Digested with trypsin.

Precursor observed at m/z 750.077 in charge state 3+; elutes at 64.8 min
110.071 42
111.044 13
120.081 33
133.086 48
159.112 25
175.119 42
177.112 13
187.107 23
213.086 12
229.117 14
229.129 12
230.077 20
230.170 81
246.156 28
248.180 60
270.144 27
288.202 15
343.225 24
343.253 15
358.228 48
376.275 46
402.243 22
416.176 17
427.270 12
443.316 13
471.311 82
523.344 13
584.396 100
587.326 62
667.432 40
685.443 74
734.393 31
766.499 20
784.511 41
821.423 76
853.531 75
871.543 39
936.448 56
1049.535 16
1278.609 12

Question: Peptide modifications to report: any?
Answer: Yes, modified as follows: a TMT 6/10/11-plex tag on the N-terminus.

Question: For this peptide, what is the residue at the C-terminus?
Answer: R, that is, arginine.

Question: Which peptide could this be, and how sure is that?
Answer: (+229.16)-QIITVSVNDLDSFGQGVAR
Reliability: high

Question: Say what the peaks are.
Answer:
- imm F, 120.08
- VS-CO internal, 159.11
- y(1), 175.12
- VS internal, 187.11
- DL internal, 229.12
- y(2)-NH3, 229.13
- ND internal, 230.08
- intact tag, 230.17
- y(2), 246.16
- b(1), 358.23
- y(4), 402.24
- SVND internal, 416.18
- a(2), 443.32
- b(2), 471.31
- b(3), 584.40
- y(6), 587.33
- b(4)-H2O, 667.43
- b(4), 685.44
- y(7), 734.39
- b(5)-H2O, 766.50
- b(5), 784.51
- y(8), 821.42
- b(6)-H2O, 853.53
- b(6), 871.54
- y(9), 936.45
- y(10), 1049.54
- y(12), 1278.61

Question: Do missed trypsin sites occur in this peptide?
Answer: The peptide contains none.